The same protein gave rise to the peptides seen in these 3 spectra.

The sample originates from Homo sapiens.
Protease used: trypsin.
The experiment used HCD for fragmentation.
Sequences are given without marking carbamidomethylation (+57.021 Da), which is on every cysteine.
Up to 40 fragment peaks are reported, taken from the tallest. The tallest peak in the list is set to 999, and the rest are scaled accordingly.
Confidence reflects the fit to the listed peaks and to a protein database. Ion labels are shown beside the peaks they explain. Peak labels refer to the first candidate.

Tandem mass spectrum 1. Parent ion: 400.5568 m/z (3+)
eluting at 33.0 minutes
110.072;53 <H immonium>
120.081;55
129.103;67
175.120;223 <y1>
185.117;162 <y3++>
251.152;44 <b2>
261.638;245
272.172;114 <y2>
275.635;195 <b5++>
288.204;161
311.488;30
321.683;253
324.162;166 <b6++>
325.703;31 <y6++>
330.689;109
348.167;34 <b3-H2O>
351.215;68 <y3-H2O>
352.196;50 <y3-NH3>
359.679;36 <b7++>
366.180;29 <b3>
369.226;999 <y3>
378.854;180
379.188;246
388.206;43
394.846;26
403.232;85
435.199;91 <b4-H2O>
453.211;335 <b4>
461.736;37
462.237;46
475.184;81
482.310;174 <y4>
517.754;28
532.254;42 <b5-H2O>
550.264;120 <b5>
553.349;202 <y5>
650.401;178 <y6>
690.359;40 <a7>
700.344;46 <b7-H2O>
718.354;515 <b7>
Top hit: HLDSPPAIPPR (confident)

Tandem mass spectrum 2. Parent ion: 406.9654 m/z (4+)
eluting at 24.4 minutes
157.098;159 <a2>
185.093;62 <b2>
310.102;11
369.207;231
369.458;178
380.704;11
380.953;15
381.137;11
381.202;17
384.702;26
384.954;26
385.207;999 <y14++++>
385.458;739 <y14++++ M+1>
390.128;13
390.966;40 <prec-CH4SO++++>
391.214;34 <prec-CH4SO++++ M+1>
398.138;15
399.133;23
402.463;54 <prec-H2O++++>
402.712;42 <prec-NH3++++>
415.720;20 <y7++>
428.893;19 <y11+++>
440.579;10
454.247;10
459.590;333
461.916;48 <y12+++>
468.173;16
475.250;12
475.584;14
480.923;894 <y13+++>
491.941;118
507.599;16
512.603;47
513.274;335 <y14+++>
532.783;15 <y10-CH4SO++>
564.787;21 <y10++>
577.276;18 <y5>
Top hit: SPGVRPSNPRPGTM[Oxidation]R (confident)

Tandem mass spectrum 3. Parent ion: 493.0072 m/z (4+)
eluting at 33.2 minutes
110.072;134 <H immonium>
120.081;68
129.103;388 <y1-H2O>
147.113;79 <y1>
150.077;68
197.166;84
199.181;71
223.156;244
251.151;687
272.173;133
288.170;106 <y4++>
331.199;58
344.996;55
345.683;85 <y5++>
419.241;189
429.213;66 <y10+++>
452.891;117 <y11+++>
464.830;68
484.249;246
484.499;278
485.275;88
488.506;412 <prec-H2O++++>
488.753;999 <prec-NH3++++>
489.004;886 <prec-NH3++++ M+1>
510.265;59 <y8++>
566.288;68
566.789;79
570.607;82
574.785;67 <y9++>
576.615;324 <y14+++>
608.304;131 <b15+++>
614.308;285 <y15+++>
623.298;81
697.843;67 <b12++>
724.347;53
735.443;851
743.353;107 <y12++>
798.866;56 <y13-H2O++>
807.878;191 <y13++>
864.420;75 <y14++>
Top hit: KILEEAHELSEDHYKK (confident)

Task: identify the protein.
Son of sevenless homolog 1 (SOS1, Q07889).

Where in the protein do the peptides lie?
KILEEAHELSEDHYKK (899-914), SPGVRPSNPRPGTMR (1037-1051), HLDSPPAIPPR (1175-1185).

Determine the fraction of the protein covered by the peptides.
42 of the 1333 residues, or 3%.